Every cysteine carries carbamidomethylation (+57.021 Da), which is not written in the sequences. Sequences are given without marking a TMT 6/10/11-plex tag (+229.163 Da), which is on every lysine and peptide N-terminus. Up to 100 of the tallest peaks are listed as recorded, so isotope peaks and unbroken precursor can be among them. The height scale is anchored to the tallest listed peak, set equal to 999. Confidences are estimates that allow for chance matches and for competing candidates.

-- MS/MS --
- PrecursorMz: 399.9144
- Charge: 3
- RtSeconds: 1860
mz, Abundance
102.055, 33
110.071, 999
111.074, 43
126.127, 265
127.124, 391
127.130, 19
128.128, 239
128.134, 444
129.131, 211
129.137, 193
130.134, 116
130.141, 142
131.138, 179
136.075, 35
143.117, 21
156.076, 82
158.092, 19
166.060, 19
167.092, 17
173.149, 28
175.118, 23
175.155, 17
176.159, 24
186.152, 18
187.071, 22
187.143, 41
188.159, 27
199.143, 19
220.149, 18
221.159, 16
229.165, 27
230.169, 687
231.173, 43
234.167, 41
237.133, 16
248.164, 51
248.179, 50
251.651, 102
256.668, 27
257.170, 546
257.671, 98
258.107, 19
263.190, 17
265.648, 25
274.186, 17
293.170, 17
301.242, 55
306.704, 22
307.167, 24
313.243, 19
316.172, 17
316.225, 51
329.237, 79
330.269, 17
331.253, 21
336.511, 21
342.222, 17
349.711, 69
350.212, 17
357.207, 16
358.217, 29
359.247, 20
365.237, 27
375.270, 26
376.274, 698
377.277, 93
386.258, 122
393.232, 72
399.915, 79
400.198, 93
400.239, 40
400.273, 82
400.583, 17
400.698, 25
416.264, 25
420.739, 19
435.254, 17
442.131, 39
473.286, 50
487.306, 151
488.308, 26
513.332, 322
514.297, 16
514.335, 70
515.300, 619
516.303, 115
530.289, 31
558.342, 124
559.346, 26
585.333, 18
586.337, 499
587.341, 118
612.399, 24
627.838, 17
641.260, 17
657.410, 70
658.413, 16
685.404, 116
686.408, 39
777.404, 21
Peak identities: 376.274 is y_1 +K | 513.332 is y_2 +H | 257.170 is y_2++ | 612.399 is y_3 +V | 306.704 is y_3++ | 342.222 is y_4++ +A | 435.254 is y_6++ +GE | 329.237 is b_1 +V | 386.258 is b_2 +G | 515.300 is b_3 +E | 586.337 is b_4 +A | 685.404 is b_5 +V | 359.247 is y_1-NH3 | 301.242 is a_1 | 487.306 is a_3 | 558.342 is a_4 | 657.410 is a_5 | 399.915 is p+++ | 187.071 is int(GE) | 237.133 is int(VH) | 258.107 is int(GEA) | 102.055 is Imm-E | 110.071 is Imm-H | 230.169 is intact tag | 126.127 is reporter | 127.124 is reporter | 127.130 is reporter | 128.128 is reporter | 128.134 is reporter | 129.131 is reporter | 129.137 is reporter | 130.134 is reporter | 130.141 is reporter | 131.138 is reporter | 111.074 is Imm-H M+1 | 231.173 is intact tag M+1 | 257.671 is y_2++ M+1 | 377.277 is y_1 M+1 | 488.308 is a_3 M+1 | 514.335 is y_2 M+1 | 516.303 is b_3 M+1 | 559.346 is a_4 M+1 | 587.341 is b_4 M+1 | 658.413 is a_5 M+1 | 686.408 is b_5 M+1
Likeliest peptide: VGEAVHK
Match confidence: 99%
Modifications: only the fixed ones | Theoretical neutral mass: 1196.7283 Da | Precursor error: -5.8 ppm | Matched intensity: 83% | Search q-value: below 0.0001 | Neutral mass: 1196.721 Da

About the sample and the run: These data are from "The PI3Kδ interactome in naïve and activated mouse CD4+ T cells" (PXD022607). Derived from Mus musculus. Conditions of this sample: material: CD4+ T cell blasts; extract: streptavidin affinity purification; mixed: p110δ-AviTag vs control pull-down, unstimulated vs TCR-stimulated. Peptides were generated by digestion with trypsin. How were the spectra acquired? On Q Exactive Plus, using HCD.